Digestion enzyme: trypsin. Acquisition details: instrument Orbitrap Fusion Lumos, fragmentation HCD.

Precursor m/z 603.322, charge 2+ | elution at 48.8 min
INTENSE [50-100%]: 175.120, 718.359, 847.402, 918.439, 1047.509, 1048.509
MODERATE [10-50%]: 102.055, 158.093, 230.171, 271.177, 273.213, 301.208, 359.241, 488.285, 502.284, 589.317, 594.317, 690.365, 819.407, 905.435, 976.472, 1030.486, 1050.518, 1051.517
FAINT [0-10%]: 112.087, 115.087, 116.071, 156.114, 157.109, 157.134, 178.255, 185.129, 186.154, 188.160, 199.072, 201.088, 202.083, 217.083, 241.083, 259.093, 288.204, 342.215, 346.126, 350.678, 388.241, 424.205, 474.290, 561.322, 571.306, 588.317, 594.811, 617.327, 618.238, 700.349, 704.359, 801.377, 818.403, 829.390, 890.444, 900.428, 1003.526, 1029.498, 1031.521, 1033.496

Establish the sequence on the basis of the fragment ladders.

The precursor at m/z 603.322, charge 2+, has a neutral mass of 1204.629 Da.

y ladder, starting at 19.018 for water plus a proton, read from the C-terminus:
y1 175.120: +156.102 = R
y2 288.204: +113.084 = L/I
y3 359.241: +71.037 = A
y4 488.285: +129.044 = E
y5 617.327: +129.042 = E
y6 704.359: +87.032 = S
y7 818.403: +114.044 = N
y8 905.435: +87.032 = S
Going from the last y ion to the whole peptide (MH+): 300.20 = A with the terminal +229.16

Here is the b series, read from the N-terminus and starting from a proton (1.007):
b1 301.208: +300.201 = A with the terminal +229.16
b2 388.241: +87.033 = S
b3 502.284: +114.043 = N
b4 589.317: +87.033 = S
b5 718.359: +129.042 = E
b6 847.402: +129.043 = E
b7 918.439: +71.037 = A
b8 1031.521: +113.082 = L/I
The whole peptide (MH+ - H2O) lies 156.11 above the last b ion, matching R

This spectrum was matched to [+229.1629]-ASNSEEALR, which has a computed mass of 1204.625 Da. Note that the steps do not separate L from I.

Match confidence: very high
What each peak is:
102.055	Imm-E
112.087	Imm-R-17
157.109	y1-18
157.134	internal AL-28
158.093	y1-17
175.120	y1
185.129	internal AL
199.072	internal SE-18
201.088	internal EA
202.083	internal SN
217.083	internal SE
230.171	cleaved tag
241.083	internal EE-18
259.093	internal EE
271.177	y2-17
273.213	a1
288.204	y2
301.208	b1
342.215	y3-17
346.126	internal SEE
359.241	y3
388.241	b2
474.290	a3
488.285	y4
502.284	b3
561.322	a4
571.306	b4-18
589.317	b4
594.317	parent-18^2
594.811	parent-17^2
617.327	y5
690.365	a5
700.349	b5-18
704.359	y6
718.359	b5
801.377	y7-17
818.403	y7
819.407	a6
829.390	b6-18
847.402	b6
890.444	a7
900.428	b7-18
905.435	y8
918.439	b7
1003.526	a8
1031.521	b8